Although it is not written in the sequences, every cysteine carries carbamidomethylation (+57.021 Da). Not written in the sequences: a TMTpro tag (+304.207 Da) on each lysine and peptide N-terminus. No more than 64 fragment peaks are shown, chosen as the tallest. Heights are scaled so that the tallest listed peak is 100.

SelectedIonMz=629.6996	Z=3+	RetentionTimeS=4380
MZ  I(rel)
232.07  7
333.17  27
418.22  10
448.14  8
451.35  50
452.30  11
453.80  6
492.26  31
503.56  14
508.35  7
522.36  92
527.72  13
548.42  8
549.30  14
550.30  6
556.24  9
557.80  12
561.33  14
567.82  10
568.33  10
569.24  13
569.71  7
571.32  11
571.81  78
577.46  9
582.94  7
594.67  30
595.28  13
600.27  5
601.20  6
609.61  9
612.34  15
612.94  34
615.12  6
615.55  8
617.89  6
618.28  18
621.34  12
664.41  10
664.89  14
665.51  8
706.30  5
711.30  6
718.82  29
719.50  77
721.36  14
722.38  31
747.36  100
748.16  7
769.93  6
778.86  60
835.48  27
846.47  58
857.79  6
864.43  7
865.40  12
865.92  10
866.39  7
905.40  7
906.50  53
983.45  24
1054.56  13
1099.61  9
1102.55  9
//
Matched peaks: 451.35 y1, 664.41 y3, 983.45 y6, 492.26 y6(2+), 556.24 y7(2+), 503.56 b6(2+), 612.34 b8(2+), 567.82 b7-18(2+), 452.30 y1 13C
Suggested sequence: EQTLQTFANVK
P(correct): 90%
Close rivals: nothing close
Formula: C72[13C]14H141N17[15N]4O25 | Precursor mass error: +0.6 ppm | Share of listed intensity explained: 14% | Bonds covered: 5 of 10 | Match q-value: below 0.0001 | Source protein: Bona fide RidA/YjgF/TdcF/RutC subgroup (KY5_5130, A0A291QF16) | Protein positions: 55-65 | Protein's organism: Streptomyces formicae | Precursor neutral mass: 1886.077 Da

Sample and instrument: Sampled organism(s): Streptomyces formicae. Experimental condition: material: whole-cell biomass; medium: SFM agar; time: 5 days growth. Cleaved with trypsin. Acquisition: CID on Orbitrap Eclipse. MS2 resolution: low (0.5 m/z tolerance).